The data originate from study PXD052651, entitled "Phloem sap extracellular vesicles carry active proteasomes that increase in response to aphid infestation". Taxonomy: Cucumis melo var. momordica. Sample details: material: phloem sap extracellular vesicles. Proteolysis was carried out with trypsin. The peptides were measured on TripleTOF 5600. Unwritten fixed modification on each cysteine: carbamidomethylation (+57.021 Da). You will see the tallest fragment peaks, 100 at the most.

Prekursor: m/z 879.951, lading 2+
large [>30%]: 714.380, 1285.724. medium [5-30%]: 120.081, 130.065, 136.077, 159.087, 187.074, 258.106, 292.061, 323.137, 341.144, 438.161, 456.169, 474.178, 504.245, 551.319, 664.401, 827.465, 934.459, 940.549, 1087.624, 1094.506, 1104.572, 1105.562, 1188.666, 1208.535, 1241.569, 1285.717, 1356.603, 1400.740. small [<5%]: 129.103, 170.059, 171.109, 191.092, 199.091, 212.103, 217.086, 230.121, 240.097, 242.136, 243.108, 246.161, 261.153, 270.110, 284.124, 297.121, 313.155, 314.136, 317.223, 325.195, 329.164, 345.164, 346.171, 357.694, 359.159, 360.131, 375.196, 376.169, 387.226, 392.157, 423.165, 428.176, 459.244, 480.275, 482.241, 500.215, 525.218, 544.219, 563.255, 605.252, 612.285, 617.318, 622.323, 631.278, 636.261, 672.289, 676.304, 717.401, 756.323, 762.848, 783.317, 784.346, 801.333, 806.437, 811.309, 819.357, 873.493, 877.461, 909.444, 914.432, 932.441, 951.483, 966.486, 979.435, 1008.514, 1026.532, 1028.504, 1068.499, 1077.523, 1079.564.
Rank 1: EGATDPTFIYIAYGLK (prob. 0.99)
Mods: none
Backbone bonds with an ion: 12 of 15
Stretches of unproven order: E1-G2, G14-K16
Ions assigned:
120.08  imm F
129.10  y1-H2O
136.08  imm Y
187.07  b2
240.10  b3-H2O
258.11  b3
314.14  internal-TDP
317.22  y3
341.14  b4-H2O
359.16  b4
456.17  b5-H2O
474.18  b5
480.28  y4
551.32  y5
622.32  internal-PTFIY
664.40  y6
672.29  b7
801.33  b8-H2O
806.44  y15-H2O++
819.36  b8
827.47  y7
914.43  b9-H2O
932.44  b9
940.55  y8
1087.62  y9
1188.67  y10
1285.72  y11
1400.74  y12